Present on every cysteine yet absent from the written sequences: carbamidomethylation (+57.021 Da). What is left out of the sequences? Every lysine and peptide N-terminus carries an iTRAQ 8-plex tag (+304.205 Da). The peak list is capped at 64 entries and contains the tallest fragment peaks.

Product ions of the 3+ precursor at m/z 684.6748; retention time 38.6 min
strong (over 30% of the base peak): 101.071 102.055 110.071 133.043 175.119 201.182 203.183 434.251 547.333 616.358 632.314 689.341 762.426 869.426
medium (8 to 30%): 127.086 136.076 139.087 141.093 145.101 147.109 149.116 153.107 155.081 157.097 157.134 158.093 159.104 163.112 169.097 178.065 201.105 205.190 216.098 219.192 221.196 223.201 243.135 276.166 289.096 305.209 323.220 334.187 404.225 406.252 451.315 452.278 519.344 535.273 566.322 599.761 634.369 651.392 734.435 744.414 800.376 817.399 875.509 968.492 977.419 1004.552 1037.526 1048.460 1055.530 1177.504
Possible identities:
- ELSQIEACQGPMQTR (0.99)
Mods: only the fixed ones
Chemical formula: C77[13C]7H142N25[15N]O29S2
Theoretical neutral mass: 2051.0083 Da
Precursor error: -2.8 ppm
Bonds covered: 14 of 14
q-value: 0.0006
Ions assigned: b1 (434.251), b4 (762.426), y6 (689.341), imm Q (101.071), y1 (175.119), imm C(cam) (133.043), b2 (547.333), b3-H2O (616.358), y5 (632.314), imm E (102.055), b3 (634.369), b4-H2O (744.414), y8 (977.419), y7 (817.399), y9 (1048.460), b5 (875.509), y2 (276.166), b6 (1004.552), a4 (734.435), int GP (155.081), y1-NH3 (158.093), y10 (1177.504), y7-NH3 (800.376), int SQ (216.098), y3 (404.225), int IE (243.135), int GP-CO (127.086), y4 (535.273), a2 (519.344), int CQ (289.096)

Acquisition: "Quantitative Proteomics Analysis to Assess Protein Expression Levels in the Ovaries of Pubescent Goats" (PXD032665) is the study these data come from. Organism of origin: Capra hircus. Sample conditions: strain: Anhui white goat; material: ovary; itraq mix: prepubertal and pubertal ovaries. The protein sample was treated with trypsin for digestion. MS used: Q Exactive HF.